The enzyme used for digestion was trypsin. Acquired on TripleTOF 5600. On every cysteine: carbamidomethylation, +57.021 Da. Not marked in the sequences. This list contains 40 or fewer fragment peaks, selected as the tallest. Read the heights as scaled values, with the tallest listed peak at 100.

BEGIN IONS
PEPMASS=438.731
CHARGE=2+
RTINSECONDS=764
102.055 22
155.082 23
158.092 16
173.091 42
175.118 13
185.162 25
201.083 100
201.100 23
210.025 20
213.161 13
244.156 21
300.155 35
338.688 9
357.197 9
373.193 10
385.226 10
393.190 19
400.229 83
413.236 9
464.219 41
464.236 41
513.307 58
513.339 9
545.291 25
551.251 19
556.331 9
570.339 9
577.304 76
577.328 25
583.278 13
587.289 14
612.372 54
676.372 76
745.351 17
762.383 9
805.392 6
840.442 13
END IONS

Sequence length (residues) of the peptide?
The peptide is 8 residues long.

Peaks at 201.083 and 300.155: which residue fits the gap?
The gap amounts to 99.072; the matching residue is valine (V) at residue mass 99.068.

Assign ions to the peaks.
102.055 [Imm-E], 158.092 [y1-NH3], 173.091 [a2], 175.118 [y1], 185.162 [internal VL-CO], 201.083 [b2], 213.161 [internal VL], 300.155 [b3], 338.688 [y6(2+)], 393.190 [y3], 400.229 [y4-CH4SO], 413.236 [b4], 464.236 [y4], 513.307 [y5-CH4SO], 577.304 [y5], 612.372 [y6-CH4SO], 676.372 [y6], 805.392 [y7]

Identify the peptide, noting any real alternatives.
AEVLAAM(ox)R - very high, 99%

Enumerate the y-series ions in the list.
y1, y3, y4, y5, y6 and y7.

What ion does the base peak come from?
The ion observed at m/z 201.083 is b2. It represents the first 2 residues (AE), charge 1+.

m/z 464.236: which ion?
The peak at m/z 464.236 is y4: the last 4 residues (AAMR), charge 1+.